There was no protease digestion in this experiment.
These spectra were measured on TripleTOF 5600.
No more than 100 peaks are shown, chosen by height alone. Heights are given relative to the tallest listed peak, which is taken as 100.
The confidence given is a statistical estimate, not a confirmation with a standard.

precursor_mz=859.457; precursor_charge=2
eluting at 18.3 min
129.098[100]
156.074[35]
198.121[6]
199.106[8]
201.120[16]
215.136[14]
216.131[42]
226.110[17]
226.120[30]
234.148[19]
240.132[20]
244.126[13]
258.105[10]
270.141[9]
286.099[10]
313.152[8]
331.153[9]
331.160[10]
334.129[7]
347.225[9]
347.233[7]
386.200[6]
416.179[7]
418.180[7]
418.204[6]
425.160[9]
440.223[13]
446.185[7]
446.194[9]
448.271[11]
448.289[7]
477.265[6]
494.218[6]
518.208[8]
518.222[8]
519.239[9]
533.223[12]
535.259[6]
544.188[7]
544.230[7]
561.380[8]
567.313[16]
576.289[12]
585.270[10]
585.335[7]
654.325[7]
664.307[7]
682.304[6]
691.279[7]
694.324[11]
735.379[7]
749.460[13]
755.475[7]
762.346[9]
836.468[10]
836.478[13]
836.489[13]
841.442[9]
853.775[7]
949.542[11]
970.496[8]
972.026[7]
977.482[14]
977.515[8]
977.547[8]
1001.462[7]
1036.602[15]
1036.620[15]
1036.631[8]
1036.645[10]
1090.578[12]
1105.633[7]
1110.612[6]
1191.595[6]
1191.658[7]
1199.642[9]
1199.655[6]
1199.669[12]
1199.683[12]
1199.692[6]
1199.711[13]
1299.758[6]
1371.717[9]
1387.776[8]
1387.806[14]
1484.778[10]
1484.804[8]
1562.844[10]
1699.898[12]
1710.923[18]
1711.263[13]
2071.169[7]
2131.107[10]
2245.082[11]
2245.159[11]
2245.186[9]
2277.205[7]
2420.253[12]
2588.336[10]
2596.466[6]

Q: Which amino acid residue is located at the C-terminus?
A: Lysine, symbol K.

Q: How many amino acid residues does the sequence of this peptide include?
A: Peptide length = 16 residues.

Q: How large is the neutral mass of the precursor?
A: Applying (m/z − 1.00728) × 2 yields 1716.899 Da.

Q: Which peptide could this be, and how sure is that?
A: SKDSTYSLSSTLTLSK (99%)

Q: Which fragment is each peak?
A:
ion	m/z
b2-18	198.121
b2-17	199.106
b2	216.131
y2	234.148
b3-18	313.152
b3	331.160
y3	347.225
b4	418.204
y4	448.271
b5	519.239
y5	561.380
b6-18	664.307
b6	682.304
y7	749.460
y8	836.468
y9	949.542
y10	1036.602
y11	1199.655
b13	1371.717
y13	1387.776
b14	1484.778

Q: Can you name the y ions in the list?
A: y2, y3, y4, y5, y7, y8, y9, y10, y11 and y13.

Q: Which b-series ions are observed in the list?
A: b2, b3, b4, b5, b6, b13 and b14.